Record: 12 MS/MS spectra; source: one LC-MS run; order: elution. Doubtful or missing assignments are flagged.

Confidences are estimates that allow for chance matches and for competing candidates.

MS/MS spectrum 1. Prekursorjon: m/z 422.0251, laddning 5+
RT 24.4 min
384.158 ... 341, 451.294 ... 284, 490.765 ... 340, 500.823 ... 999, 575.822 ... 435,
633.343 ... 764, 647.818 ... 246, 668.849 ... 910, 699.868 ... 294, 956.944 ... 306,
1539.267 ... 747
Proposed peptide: EGQSVGVIADGIDKNGK[+57.0215]PHK, less likely; alternatively EGQSVGVIADGIDK[+57.0215]NGKPHK, less likely; alternatively EGQSVGVIADGIDKNGKPH[+57.0215]K, less likely
Localization is not certain.
Labelled peaks (best match): 384.158 is b4-H2O+; 490.765 is y8++; 575.822 is y10++; 633.343 is y11++; 668.849 is y12++

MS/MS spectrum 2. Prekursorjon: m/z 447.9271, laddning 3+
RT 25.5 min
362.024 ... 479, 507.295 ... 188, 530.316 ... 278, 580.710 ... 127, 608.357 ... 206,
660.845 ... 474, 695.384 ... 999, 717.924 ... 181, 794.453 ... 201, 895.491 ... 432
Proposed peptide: HVPITVSTFK[+57.0215]R, more likely than not
Labelled peaks: 507.295 is y3+; 530.316 is b5-H2O+; 608.357 is y4+; 695.384 is y5+; 794.453 is y6+; 895.491 is y7+

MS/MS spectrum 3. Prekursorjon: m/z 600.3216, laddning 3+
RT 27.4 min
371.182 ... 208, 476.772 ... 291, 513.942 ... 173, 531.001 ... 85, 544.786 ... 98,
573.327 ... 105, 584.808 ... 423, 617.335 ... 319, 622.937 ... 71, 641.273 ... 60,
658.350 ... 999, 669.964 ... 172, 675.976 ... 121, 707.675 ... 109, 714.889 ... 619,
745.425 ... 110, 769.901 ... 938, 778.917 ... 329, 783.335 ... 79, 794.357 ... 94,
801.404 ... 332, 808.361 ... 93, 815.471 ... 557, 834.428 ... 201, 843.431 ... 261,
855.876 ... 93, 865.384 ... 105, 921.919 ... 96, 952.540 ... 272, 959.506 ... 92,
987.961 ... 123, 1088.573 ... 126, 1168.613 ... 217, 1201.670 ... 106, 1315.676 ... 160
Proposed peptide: LEQLFSEHGK[+57.0215]VVEAR, more likely than not
Labelled peaks: 476.772 is y8++; 573.327 is y5+; 584.808 is y10++; 658.350 is y11++; 714.889 is y12++; 769.901 is y13-H2O++; 778.917 is y13++; 815.471 is y7+; 834.428 is y14-H2O++; 843.431 is y14++; 952.540 is y8+; 1168.613 is y10+; 1315.676 is y11+

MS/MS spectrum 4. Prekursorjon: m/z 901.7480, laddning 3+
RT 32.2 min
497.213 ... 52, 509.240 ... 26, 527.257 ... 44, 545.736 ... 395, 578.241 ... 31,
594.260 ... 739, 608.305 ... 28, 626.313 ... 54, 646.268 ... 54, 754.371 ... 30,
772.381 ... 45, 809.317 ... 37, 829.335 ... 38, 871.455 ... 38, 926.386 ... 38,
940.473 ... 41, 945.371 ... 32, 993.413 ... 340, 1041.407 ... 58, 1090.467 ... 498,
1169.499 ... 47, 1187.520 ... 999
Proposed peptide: AANSSLVEVSIGGESDPPPSSSGSGGDDK, highly likely
Labelled peaks: 497.213 is y11++; 545.736 is y12++; 578.241 is y6+; 594.260 is y13++; 626.313 is b7-NH3+; 754.371 is b8-H2O+; 772.381 is b8+; 809.317 is y9+; 871.455 is b9+; 940.473 is b10-H2O+; 993.413 is y11+; 1090.467 is y12+; 1169.499 is y13-H2O+; 1187.520 is y13+

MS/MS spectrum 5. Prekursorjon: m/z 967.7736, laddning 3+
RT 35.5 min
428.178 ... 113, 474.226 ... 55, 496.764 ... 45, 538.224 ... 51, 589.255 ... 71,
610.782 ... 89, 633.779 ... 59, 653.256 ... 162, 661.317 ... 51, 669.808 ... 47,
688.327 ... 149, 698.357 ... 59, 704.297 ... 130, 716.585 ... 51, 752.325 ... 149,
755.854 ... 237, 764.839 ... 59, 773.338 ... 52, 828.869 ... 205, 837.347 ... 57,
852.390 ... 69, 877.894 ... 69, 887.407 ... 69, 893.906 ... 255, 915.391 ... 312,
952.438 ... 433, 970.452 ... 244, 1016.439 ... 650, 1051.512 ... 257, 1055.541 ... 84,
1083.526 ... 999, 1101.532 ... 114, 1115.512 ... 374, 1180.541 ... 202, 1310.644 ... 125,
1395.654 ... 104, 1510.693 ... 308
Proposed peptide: LPD[-18.0106]SFRPSSNPGTGDFEVTYVDDTM[+15.9949]R, less likely
Labelled peaks: 428.178 is int. PGTGD; 538.224 is y4+; 589.255 is y5-CH4SO+; 610.782 is b12-NH3++; 653.256 is y5+; 661.317 is b13-NH3++; 688.327 is y6-CH4SO+; 698.357 is b6+; 752.325 is y6+; 755.854 is b15++; 773.338 is y13-H2O++; 893.906 is b17++; 915.391 is y7+; 952.438 is b9-NH3+; 1016.439 is y8+; 1051.512 is y9-CH4SO+; 1083.526 is b10+; 1115.512 is y9+; 1180.541 is y21++; 1395.654 is b14+; 1510.693 is b15+

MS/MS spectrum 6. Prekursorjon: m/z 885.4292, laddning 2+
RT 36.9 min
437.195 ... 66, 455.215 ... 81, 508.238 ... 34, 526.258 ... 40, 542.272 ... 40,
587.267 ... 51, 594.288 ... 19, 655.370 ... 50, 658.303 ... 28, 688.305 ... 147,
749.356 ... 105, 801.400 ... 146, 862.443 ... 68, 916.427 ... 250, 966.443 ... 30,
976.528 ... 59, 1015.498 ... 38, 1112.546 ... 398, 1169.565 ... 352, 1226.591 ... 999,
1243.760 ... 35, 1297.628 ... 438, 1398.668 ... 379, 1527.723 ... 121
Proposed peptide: ELETAGGPVDLTD[-18.0106]DLDK, less likely; alternatively ELETAGGPVDLTDD[-18.0106]LDK, less likely; alternatively ELETAGGPVDLTDDLD[-18.0106]K, less likely
Localization is not certain.
Labelled peaks (best match): 455.215 is b4-H2O+; 526.258 is b5-H2O+; 587.267 is y5+; 658.303 is b7+; 801.400 is y7+; 916.427 is y8+; 1015.498 is y9+; 1112.546 is y10+; 1169.565 is y11+; 1226.591 is y12+; 1297.628 is y13+; 1398.668 is y14+; 1527.723 is y15+

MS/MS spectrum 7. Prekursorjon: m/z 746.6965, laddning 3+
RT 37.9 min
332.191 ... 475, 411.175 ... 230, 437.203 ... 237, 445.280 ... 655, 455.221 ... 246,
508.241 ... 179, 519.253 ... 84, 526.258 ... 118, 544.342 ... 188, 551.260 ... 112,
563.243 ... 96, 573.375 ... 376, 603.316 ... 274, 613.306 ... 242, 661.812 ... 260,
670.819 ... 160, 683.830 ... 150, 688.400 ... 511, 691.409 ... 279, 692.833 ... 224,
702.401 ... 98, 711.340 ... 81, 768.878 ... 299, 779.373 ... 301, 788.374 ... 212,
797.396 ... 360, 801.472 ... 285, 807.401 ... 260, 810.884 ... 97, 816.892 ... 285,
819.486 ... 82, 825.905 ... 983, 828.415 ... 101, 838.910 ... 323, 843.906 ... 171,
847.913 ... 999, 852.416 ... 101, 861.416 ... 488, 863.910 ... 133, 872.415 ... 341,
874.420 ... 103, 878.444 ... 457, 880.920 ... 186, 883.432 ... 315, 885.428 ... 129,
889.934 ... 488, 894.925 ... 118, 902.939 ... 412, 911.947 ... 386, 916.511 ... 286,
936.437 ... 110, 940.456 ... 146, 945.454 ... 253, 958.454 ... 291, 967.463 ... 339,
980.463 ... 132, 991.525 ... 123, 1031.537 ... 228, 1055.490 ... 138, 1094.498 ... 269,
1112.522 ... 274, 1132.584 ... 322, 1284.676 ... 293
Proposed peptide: ELETAGGPVDLTDDLDKLQGK with an aluminium ion in place of three protons (+23.958 Da); the site is not settled, highly likely
Labelled peaks: 332.191 is y3+; 445.280 is y4+; 526.258 is b5-H2O+; 573.375 is y5+; 683.830 is y12-H2O++; 688.400 is y6+; 692.833 is y12++; 810.884 is y15-NH3++; 838.910 is y16-H2O++; 847.913 is y16++; 874.420 is y17-H2O++; 883.432 is y17++; 916.511 is y8+; 1031.537 is y9+; 1132.584 is y10+

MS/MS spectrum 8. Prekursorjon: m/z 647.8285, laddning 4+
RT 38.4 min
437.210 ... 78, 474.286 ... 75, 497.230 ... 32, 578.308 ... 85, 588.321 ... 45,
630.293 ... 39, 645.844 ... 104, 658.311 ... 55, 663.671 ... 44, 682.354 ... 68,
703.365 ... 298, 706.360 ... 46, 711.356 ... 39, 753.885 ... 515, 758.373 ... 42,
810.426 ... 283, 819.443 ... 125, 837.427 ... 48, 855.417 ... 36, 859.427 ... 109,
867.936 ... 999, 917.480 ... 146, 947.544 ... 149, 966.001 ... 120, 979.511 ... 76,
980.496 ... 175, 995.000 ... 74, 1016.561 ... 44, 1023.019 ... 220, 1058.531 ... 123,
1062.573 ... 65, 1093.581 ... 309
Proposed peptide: ELETAGGPVDLTDDLDKLQGKW[+31.9898]R, highly likely
Labelled peaks: 578.308 is y4+; 588.321 is y9++; 645.844 is y10++; 658.311 is b7+; 682.354 is y18+++; 703.365 is y11++; 706.360 is y5+; 753.885 is y12++; 810.426 is y13++; 819.443 is y6+; 859.427 is y14-NH3++; 867.936 is y14++; 917.480 is y15++; 947.544 is y7+; 966.001 is y16++; 1023.019 is y18++; 1058.531 is y19++; 1062.573 is y8+

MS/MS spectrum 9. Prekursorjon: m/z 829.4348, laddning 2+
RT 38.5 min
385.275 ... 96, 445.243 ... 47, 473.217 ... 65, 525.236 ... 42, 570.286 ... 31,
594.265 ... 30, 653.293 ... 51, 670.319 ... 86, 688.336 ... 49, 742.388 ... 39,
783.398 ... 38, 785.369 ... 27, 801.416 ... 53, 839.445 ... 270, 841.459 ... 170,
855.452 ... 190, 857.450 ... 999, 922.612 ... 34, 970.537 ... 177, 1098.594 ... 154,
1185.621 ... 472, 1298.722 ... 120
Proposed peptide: TSGNLSQIP[+15.9949]PFDIPR, less likely; alternatively TSGNLSQIPP[+15.9949]FDIPR, less likely; alternatively TSGNLSQIPPFDIP[+15.9949]R, less likely
Localization is not certain.
Labelled peaks (best match): 670.319 is b7-H2O+; 688.336 is b7+; 783.398 is b8-H2O+; 801.416 is b8+; 839.445 is y7-H2O+; 857.450 is y7+; 970.537 is y8+; 1098.594 is y9+; 1185.621 is y10+; 1298.722 is y11+

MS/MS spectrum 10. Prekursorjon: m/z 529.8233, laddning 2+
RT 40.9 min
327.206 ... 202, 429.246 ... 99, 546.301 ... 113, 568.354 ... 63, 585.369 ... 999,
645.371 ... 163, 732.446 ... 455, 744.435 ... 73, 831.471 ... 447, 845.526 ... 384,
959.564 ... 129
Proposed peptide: VNLFPLLSR, almost certain
Labelled peaks: 327.206 is b3+; 568.354 is y5-NH3+; 585.369 is y5+; 732.446 is y6+; 845.526 is y7+; 959.564 is y8+

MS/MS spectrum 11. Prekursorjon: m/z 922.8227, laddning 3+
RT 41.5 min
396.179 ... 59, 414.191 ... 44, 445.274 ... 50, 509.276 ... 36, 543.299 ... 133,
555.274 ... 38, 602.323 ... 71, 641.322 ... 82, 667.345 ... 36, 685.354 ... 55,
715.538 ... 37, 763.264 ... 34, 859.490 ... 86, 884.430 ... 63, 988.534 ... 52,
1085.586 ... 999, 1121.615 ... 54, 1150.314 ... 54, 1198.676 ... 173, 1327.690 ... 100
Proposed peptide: EQGVIGTPQLTDSIEIPESVEVLGQK, highly likely
Labelled peaks: 414.191 is b4+; 445.274 is y4+; 509.276 is b5-H2O+; 543.299 is y10++; 555.274 is int. PQLTD; 667.345 is b7-H2O+; 685.354 is b7+; 859.490 is y8+; 988.534 is y9+; 1085.586 is y10+; 1198.676 is y11+; 1327.690 is y12+

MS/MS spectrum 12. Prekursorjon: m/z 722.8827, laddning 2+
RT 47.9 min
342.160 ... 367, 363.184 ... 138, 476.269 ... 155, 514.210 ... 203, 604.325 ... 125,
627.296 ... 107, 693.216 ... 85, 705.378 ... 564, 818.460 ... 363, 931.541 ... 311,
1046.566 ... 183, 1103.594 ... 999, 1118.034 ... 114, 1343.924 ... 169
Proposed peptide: [+27.9949]-AEIGDLITQLESK, highly likely
Labelled peaks: 342.160 is b3+; 363.184 is y3+; 476.269 is y4+; 514.210 is b5+; 604.325 is y5+; 627.296 is b6+; 705.378 is y6+; 818.460 is y7+; 931.541 is y8+; 1046.566 is y9+; 1103.594 is y10+

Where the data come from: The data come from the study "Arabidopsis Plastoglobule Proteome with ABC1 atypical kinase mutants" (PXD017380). Sample source (organism): Arabidopsis thaliana. Thylakoids pelleted from leaf homogenate; plastoglobules released by sonication and floated on sucrose, lyophilized; SDS-PAGE, lanes cut into 7 or 9 slices, in-gel trypsin digestion; label-free nano-LC-MS/MS on Q Exactive. Recorded for this sample: strain: Col-0; time: 2.5 weeks growth; medium: soil, 16 hour photoperiod. The digestion used trypsin. Acquisition instrument: Q Exactive.